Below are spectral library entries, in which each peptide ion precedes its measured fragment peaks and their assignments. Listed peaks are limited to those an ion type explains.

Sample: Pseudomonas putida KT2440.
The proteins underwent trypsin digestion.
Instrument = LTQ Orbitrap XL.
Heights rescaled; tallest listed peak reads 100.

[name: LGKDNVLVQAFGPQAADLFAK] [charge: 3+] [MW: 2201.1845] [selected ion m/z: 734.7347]
Peak	m/z	I(rel)	label
1	226.118	13.2	int. PQ
2	228.135	11.8	int. VQ
3	365.218	4.8	y3+
4	478.303	17.5	y4+
5	480.761	74.0	y9++
6	593.327	10.7	y5+
7	627.345	45.5	b6+
8	664.359	32.0	y6+
9	740.427	48.7	b7+
10	839.497	28.8	b8+
11	846.425	4.8	y8-NH3+
12	960.516	79.8	y9+
13	1017.535	100.0	y10+
14	1038.583	10.9	b10+
15	1164.603	44.6	y11+
16	1235.648	19.3	y12+
//
Match confidence: 99%

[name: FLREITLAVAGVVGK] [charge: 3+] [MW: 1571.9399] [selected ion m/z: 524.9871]
Peak	m/z	I(rel)	label
1	120.081	47.3	immonium F
2	129.102	33.2	y1-H2O+
3	143.117	22.9	int. AV-CO
4	171.112	8.8	int. AV
5	187.143	9.0	int. IT-CO
6	204.134	37.8	y2+
7	215.138	3.9	int. IT
8	228.133	15.2	int. VAG
9	243.133	18.7	int. EI
10	303.202	43.2	y3+
11	327.201	3.6	int. VAGV
12	459.291	56.3	y5+
13	530.328	100.0	y6+
14	629.398	52.3	y7+
15	700.436	32.7	y8+
16	742.423	23.2	b6-H2O+
17	760.434	37.9	b6+
18	873.517	26.5	b7+
19	944.554	63.0	b8+
//
Match confidence: 99%